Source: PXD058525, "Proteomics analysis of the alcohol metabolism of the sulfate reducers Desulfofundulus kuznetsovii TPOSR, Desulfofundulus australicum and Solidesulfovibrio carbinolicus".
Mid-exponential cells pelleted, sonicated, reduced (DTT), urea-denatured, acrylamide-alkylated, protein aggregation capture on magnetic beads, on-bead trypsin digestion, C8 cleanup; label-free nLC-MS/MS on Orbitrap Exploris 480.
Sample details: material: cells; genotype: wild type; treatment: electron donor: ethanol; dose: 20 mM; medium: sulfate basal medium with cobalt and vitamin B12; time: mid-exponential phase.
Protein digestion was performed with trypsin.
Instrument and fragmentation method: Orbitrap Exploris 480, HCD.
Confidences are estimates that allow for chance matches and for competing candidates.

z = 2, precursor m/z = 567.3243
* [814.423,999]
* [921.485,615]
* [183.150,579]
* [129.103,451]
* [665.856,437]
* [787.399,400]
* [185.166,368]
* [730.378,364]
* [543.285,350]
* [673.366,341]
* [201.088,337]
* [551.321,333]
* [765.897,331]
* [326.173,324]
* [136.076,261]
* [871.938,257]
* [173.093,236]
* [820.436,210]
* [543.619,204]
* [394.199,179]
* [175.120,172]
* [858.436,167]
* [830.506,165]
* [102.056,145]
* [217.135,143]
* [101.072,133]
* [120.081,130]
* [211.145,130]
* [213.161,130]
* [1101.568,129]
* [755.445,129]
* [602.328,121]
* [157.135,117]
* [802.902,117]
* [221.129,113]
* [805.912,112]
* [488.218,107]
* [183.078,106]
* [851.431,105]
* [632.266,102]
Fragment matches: 102.056 immonium E | 120.081 immonium F | 175.120 y1 | 185.166 a2 | 213.161 b2 | 602.328 y5 | 673.366 y6 | 820.436 y7 | 921.485 y8
Interpretation: VITFAEANIR (99%)
Elemental formula: C51H84N14O15
Bonds covered: 5 of 9
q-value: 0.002
From protein: Chemotaxis protein (C3Y92_15875, A0A4P6HT67)
Location: 234-243
Measured neutral mass: 1132.634 Da
Stretches of unproven order: V1-I2, E6-I9